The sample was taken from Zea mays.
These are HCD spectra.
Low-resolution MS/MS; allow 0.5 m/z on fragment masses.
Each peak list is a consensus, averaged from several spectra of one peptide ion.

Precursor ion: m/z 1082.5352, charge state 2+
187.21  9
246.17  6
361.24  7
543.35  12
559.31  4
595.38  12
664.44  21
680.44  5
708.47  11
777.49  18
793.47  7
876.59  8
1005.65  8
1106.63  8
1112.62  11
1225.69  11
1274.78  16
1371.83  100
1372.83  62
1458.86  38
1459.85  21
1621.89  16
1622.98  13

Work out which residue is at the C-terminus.
K = lysine.

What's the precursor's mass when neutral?
Evaluating 2 × (m/z − 1.00728) gives 2163.056 Da.

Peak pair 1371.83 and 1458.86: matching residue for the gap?
That is a gap of 87.03, so it matches serine (S) (residue mass 87.03).

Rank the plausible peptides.
DWLQYSPPATEVLGSEMIK
ID confidence: very high
Other contenders: none

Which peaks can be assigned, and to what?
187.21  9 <n/a>
246.17  6 <n/a>
361.24  7 <n/a>
543.35  12 <b4>
559.31  4 <n/a>
595.38  12 <n/a>
664.44  21 <y6>
680.44  5 <n/a>
708.47  11 <n/a>
777.49  18 <y7>
793.47  7 <b6>
876.59  8 <y8>
1005.65  8 <y9>
1106.63  8 <y10>
1112.62  11 <n/a>
1225.69  11 <n/a>
1274.78  16 <y12>
1371.83  100 <y13>
1372.83  62 <y13 isotope>
1458.86  38 <y14>
1459.85  21 <y14 isotope>
1621.89  16 <y15>
1622.98  13 <y15 isotope>

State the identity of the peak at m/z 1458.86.
Assignment for m/z 1458.86: y14, i.e. the last 14 residues (SPPATEVLGSEMIK), charge 1+.

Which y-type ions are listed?
y6, y7, y8, y9, y10, y12, y13, y14 and y15.

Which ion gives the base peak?
The identity of the m/z 1371.83 peak is y13: the last 13 residues (PPATEVLGSEMIK), charge 1+.

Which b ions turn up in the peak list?
b4 and b6.